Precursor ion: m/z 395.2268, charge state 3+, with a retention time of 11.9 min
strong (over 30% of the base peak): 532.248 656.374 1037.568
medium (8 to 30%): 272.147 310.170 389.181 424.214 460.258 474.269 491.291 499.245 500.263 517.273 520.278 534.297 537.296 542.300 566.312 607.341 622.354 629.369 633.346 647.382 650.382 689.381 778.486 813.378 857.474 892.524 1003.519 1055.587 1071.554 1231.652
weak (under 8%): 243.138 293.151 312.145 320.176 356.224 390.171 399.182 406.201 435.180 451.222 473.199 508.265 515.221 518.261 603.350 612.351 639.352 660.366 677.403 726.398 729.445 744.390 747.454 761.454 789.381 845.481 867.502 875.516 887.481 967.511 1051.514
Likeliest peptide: KYNKILNKY, very strong, 99%
PTMs: none
Precursor mass error: -14.8 ppm
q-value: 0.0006
Protein: Dedicator of cytokinesis protein 2 (DOCK2, Q92608)
Residues: 1051-1059
Neutral mass: 1182.659 Da
Stretches of unproven order: K8-Y9
Explained peaks:
m/z 293.151: y2-17
m/z 310.170: y2
m/z 356.224: int NKI
m/z 389.181: b3-17
m/z 406.201: b3
m/z 424.214: y3
m/z 517.273: b4-17
m/z 520.278: y4-17
m/z 534.297: b4
m/z 537.296: y4
m/z 629.369: b5-18
m/z 633.346: y5-17
m/z 647.382: b5
m/z 650.382: y5
m/z 761.454: y6-17
m/z 778.486: y6
m/z 857.474: b7-17
m/z 875.516: y7-17
m/z 892.524: y7
m/z 1055.587: y8

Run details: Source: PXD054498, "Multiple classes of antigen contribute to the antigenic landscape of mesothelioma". Sample origin: Homo sapiens. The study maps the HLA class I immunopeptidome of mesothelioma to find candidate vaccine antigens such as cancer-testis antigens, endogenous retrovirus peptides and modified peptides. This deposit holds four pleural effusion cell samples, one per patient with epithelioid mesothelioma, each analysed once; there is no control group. Recorded for this sample: material: pleural effusion cells; clinical group: epithelioid malignant pleural mesothelioma; extract: HLA class I peptides (W6/32 immunoprecipitation). The samples were not digested with a protease. Spectrometer: Bruker Daltonics timsTOF series.